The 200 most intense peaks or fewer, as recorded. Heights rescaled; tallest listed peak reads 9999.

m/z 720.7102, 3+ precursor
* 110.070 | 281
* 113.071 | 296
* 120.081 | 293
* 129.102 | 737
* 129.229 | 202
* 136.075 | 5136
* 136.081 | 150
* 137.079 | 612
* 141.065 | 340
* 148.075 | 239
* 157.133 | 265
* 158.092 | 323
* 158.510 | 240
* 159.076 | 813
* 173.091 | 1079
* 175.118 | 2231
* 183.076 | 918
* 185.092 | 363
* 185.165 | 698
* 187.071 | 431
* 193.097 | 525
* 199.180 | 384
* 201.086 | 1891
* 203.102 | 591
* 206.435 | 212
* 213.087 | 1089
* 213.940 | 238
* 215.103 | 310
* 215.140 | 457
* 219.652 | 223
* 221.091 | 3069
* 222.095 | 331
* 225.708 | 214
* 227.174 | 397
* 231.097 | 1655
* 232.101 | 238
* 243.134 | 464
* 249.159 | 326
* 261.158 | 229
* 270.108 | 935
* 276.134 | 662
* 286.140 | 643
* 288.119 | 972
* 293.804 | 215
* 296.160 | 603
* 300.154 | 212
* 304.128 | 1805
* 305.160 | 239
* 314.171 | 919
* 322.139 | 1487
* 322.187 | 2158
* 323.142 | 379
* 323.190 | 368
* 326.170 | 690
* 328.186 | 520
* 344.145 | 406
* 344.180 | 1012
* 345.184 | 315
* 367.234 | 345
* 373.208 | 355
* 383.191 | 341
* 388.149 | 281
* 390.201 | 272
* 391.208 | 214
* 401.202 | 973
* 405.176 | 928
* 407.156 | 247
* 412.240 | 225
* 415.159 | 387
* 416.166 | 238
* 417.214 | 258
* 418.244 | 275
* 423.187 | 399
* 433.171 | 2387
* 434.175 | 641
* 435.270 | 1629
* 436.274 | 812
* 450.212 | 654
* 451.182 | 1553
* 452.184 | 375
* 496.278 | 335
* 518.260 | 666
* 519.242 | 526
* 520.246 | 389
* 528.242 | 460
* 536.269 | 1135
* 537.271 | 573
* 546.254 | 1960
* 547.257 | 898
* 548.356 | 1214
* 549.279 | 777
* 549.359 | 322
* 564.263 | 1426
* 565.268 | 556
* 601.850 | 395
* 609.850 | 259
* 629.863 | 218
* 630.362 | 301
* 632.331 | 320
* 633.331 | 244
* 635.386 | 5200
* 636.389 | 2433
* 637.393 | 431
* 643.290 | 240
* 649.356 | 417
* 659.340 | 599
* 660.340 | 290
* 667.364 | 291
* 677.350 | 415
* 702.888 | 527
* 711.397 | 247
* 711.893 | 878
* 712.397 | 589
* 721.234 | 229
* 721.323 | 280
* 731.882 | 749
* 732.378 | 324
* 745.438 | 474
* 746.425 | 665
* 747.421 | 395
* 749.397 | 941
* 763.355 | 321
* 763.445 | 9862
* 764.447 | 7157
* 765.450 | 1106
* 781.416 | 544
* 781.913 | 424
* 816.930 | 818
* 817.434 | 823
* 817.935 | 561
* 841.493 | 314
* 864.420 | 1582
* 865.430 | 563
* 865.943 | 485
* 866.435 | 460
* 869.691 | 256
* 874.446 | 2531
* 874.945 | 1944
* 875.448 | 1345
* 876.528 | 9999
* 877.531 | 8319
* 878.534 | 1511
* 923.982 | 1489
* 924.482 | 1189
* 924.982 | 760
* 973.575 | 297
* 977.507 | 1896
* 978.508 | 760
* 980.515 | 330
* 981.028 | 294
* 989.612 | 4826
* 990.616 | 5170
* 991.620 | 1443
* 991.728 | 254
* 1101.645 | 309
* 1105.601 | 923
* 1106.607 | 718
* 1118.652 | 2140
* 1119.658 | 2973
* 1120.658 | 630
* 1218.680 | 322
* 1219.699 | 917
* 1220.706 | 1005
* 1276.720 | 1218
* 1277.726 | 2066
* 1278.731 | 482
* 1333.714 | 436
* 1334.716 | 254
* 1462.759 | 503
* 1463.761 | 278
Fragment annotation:
  175.118 y1+
  450.212 y4+
  549.279 y5+
  749.397 y7+
  864.420 y8+
  977.507 y9+
  1105.601 y10+
  1218.680 y11+
  609.850 y11++
  1333.714 y12+
  667.364 y12++
  1462.759 y13+
  731.882 y13++
  781.416 y14++
  816.930 y15++
  874.446 y16++
  923.982 y17++
  980.515 y18++
  201.086 b2+
  314.171 b3+
  158.092 y1-NH3+
  183.076 b2-H2O+
  296.160 b3-H2O+
  173.091 a2+
  732.378 y13++ isotope
  781.913 y14++ isotope
  817.434 y15++ isotope
  817.935 y15++ 2nd isotope
  865.430 y8+ isotope
  866.435 y8+ 2nd isotope
  874.945 y16++ isotope
  875.448 y16++ 2nd isotope
  924.482 y17++ isotope
  924.982 y17++ 2nd isotope
  978.508 y9+ isotope
  1106.607 y10+ isotope
  1334.716 y12+ isotope
  1463.761 y13+ isotope
Matches:
1. EALVDAVEDLKLDSIVMGSR [confident, 99%]
Elemental formula: C92H158N24O33S
Theoretical neutral mass: 2159.1144 Da
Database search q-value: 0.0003
Probable second peptide in the scan: YGTELIQSLIFR (2+), giving b2+ 221.091, b3+ 322.139, y2+ 322.187, y3+ 435.270, b4+ 451.182, y4+ 548.356, b5+ 564.263, y5+ 635.386, b6+ 677.350, y6+ 763.445, y7+ 876.528, y8+ 989.612, y9+ 1118.652, y10+ 1219.699, y11+ 1276.720

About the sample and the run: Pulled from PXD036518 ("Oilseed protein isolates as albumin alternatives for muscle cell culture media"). Recorded for this sample: organism: Brassica napus; material: rapeseed protein isolate; extract: alkaline extraction, acid precipitation, soluble at pH 7.2, ultrafiltration 3 kDa. Digest: trypsin. Acquired on Orbitrap Exploris 480 with HCD.